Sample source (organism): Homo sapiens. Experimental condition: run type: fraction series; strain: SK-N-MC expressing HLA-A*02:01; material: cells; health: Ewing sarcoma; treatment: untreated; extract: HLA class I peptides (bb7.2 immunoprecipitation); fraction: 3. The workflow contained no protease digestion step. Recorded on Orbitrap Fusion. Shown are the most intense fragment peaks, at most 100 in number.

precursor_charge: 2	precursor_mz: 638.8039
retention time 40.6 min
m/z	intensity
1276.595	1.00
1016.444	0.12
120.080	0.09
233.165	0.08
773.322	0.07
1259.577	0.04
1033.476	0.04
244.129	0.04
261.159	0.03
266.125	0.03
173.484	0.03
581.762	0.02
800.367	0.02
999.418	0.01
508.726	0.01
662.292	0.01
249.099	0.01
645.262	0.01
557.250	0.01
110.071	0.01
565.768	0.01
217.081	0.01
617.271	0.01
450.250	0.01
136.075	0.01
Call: FLSEYQHQPQ (prob. 90%)
Theoretical neutral mass: 1275.5884 Da | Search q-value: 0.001 | Protein match: Protein HEXIM1 (HEXIM1, O94992) | Location: 5-14 | Organism: Homo sapiens | Precursor neutral mass: 1275.593 Da | Order taken from the database: F1-L2, S3-E4, Y5-Q8
Labelled peaks: 110.071 = imm. H, 120.080 = imm. F, 136.075 = imm. Y, 233.165 = a2+, 244.129 = y2+, 261.159 = b2+, 508.726 = y8++, 557.250 = b9-NH3++, 565.768 = b9++, 800.367 = y6+, 999.418 = y8-NH3+, 1016.444 = y8+, 1033.476 = b8+, 1276.595 = parent+